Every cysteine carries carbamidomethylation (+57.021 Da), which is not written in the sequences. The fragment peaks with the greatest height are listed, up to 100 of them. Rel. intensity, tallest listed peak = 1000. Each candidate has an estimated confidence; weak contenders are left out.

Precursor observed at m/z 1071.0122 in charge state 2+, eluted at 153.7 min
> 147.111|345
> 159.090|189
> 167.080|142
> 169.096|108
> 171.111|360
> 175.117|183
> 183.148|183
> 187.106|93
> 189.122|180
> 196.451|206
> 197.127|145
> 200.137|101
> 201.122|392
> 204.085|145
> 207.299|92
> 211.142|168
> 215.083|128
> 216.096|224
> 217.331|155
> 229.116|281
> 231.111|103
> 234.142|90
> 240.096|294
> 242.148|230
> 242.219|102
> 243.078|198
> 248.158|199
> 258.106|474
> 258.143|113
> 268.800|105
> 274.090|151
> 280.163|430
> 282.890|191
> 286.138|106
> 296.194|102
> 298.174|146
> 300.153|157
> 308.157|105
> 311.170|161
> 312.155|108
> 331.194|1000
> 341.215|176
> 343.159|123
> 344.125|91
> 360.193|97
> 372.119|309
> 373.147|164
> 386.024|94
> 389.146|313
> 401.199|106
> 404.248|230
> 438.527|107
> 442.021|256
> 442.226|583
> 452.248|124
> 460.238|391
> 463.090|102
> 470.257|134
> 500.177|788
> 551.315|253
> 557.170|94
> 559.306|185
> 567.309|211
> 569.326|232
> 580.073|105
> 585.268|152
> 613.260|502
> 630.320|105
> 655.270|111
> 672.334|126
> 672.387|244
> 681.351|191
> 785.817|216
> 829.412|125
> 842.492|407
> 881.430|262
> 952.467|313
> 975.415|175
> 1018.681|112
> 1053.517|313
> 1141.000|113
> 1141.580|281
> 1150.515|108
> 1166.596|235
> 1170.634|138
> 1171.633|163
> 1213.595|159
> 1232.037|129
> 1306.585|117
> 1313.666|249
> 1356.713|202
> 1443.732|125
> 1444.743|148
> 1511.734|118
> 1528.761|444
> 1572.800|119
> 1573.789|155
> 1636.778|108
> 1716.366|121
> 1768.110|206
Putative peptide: (pyro)-QMEQISQFLTAAENYGVTK (confidence 99%)
Modifications: cyclisation to pyroglutamate on the N-terminus
Theoretical neutral mass: 2140.0147 Da
Precursor error: -2.3 ppm
Explained intensity: 29%
Bonds covered: 14 of 18
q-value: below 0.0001
Protein: Transgelin (TAGLN, A0A671TGS5)
Residues: 95-113
Precursor neutral mass: 2140.010 Da
Residues whose order the peaks leave open: Q1-M2, S6-Q7, A12-E13, G16-V17
Marked peaks: 147.111 = y1 +K, 248.158 = y2 +T, 404.248 = y4 +GV, 567.309 = y5 +Y, 681.351 = y6 +N, 881.430 = y8 +AE, 952.467 = y9 +A, 1053.517 = y10 +T, 1166.596 = y11 +L, 1313.666 = y12 +F, 1528.761 = y14 +SQ, 243.078 = b2 +(pyro)-QM, 372.119 = b3 +E, 500.177 = b4 +Q, 613.260 = b5 +I, 975.415 = b8 +SQF, 1511.734 = y14-NH3, 215.083 = a2, 344.125 = a3, 585.268 = a5, 258.143 = int(GVT), 389.146 = int(MEQ)

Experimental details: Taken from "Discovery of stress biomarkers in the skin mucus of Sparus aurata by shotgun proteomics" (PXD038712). Sample species: Sparus aurata. Conditions of this sample: material: skin mucus; treatment: hypoxia. Proteins were digested with trypsin. Instrument = Q Exactive.